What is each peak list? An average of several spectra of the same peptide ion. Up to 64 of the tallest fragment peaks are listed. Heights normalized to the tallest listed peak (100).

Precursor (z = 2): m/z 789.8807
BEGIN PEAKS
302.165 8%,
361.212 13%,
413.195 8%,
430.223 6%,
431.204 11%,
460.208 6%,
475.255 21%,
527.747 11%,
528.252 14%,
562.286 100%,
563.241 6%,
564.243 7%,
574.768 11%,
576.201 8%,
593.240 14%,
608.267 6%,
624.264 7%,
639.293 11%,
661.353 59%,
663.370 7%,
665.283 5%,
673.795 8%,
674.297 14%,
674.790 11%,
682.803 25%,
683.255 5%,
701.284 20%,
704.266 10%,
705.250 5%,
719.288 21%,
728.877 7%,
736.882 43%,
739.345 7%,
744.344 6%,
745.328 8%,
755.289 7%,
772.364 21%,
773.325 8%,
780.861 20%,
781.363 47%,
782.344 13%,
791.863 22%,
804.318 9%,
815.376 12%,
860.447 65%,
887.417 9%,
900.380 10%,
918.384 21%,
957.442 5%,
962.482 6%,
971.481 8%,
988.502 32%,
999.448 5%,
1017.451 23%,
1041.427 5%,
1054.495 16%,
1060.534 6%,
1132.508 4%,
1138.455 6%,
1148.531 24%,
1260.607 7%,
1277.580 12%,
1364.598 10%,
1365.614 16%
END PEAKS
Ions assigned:
ion	m/z
y3 +SVR	361.212
y4 +N	475.255
y5 +S	562.286
y6 +V	661.353
y8 +AQ	860.447
y9 +Q	988.502
y10 +C(cam)	1148.531
y10(2+)	574.768
y11 +E	1277.580
y11(2+)	639.293
y12 +S	1364.598
y12(2+)	682.803
y13(2+) +L	739.345
b3 +TLS	302.165
b4 +E	431.204
b6 +C(cam)Q	719.288
b8 +AQ	918.384
b9 +V	1017.451
y9-NH3	971.481
y12-H2O(2+)	673.795
y12-NH3(2+)	674.297
b4-H2O	413.195
b6-H2O	701.284
b8-H2O	900.380
b9-H2O	999.448
prec-H2O(2+)	780.861
prec-NH3(2+)	781.363
y12-NH3(2+) 13C	674.790
Ranking:
- TLSEC(cam)QAQVSNSVR	99%
Theoretical neutral mass: 1577.7468 Da; Order taken from the database: A7-Q8, S12-R14

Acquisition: The sample was taken from Zea mays. Fragmentation technique: CID.